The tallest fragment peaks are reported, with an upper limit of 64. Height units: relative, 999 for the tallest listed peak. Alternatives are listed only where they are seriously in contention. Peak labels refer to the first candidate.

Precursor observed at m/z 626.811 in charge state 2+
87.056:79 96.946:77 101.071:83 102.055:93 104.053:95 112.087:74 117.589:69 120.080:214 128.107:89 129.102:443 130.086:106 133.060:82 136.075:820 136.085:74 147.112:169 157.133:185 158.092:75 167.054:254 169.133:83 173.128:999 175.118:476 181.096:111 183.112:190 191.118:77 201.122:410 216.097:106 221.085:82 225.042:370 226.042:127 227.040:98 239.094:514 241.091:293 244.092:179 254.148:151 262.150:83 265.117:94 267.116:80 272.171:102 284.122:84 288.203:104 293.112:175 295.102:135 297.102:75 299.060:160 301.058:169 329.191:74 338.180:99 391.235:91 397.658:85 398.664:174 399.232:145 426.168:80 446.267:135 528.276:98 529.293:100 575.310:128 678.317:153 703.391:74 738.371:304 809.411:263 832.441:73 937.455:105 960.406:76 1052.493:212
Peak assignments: 101.07 [imm(Q)], 102.06 [imm(E)], 112.09 [imm(R-NH3)], 136.08 [imm(Y)], 158.09 [y1-NH3], 173.13 [a2], 175.12 [y1], 183.11 [b2-H2O], 201.12 [b2], 262.15 [y2], 446.27 [y4], 575.31 [y5], 738.37 [y6], 809.41 [y7], 1052.49 [y9]
ID: SLDQAYEALSR
Match probability: 0.99
Could also be: n/a
Modified residues: none; Molecular formula: C53H85N15O20; Explained intensity: 39%; Bonds covered: 7 of 10; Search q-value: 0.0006; Species: Nitrospira moscoviensis; Order not shown by the fragments: S1-L2, D3-Q4, A8-L9

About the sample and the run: Sample source (organism): Nitrospira moscoviensis. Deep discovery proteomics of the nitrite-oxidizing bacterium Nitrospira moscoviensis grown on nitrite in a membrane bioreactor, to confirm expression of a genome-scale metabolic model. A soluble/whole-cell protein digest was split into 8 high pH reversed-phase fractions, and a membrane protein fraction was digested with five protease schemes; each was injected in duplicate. Conditions of this sample: run type: fraction series; strain: M-1; genome: NZ_CP011801.1; material: cells; medium: NOB mineral salts medium with nitrite; setting: membrane bioreactor, steady state; extract: soluble protein fraction, high pH reversed-phase fractionated; fraction: high pH fraction 3. The peptides result from digestion with trypsin. Instrument of acquisition: Q Exactive.